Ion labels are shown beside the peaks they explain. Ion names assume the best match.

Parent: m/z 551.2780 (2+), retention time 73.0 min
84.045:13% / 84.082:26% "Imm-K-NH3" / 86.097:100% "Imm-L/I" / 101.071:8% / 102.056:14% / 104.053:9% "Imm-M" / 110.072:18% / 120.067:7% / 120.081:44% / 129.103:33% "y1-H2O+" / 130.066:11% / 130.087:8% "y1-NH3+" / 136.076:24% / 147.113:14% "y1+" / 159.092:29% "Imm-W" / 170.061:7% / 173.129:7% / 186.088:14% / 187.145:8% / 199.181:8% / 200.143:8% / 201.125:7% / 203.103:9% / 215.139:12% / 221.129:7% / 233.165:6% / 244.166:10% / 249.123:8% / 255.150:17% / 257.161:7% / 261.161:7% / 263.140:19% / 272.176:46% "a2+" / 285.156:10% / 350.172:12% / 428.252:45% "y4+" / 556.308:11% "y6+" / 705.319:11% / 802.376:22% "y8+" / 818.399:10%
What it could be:
* WIDMGAPPSK (confidence 0.75)
Observed mass: 1100.541 Da

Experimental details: Species sampled: Nematostella vectensis. The peptides come from proteins digested with trypsin. The instrument was Q Exactive, and the fragmentation method was HCD.